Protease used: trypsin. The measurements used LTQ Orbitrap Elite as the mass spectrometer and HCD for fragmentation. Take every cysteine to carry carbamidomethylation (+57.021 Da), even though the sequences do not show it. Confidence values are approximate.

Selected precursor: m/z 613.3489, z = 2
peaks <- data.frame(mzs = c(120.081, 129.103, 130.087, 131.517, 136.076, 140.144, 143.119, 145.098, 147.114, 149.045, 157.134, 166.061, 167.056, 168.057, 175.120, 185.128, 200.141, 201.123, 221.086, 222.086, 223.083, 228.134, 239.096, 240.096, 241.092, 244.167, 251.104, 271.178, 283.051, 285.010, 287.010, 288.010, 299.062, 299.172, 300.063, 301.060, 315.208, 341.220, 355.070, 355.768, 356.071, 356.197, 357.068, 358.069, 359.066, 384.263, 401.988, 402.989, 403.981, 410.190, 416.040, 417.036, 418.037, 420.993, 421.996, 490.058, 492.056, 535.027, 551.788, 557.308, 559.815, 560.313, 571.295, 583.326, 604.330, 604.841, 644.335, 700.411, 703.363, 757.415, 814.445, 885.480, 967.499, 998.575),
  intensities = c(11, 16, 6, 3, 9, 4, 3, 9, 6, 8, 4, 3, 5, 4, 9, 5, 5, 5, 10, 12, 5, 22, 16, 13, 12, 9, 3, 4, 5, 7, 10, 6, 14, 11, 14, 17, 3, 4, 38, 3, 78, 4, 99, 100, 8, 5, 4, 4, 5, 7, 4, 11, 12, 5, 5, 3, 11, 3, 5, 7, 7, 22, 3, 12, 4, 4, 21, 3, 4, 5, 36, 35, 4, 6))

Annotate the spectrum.
147.11 = y1 +K, 244.17 = y2 +P, 315.21 = y3 +A, 557.31 = y6 +AGN, 644.34 = y7 +S, 757.42 = y8 +I, 814.45 = y9 +G, 885.48 = y10 +A, 998.58 = y11 +I, 228.13 = b3 +GGI, 341.22 = b4 +I, 129.10 = y1-H2O, 130.09 = y1-NH3, 200.14 = a3, 604.84 = precursor-NH3 2+

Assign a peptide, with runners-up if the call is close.
GGIIAGISAGNAPK (prob. 99%)

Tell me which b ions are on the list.
b3 and b4.

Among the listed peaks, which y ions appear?
y1, y2, y3, y6, y7, y8, y9, y10 and y11.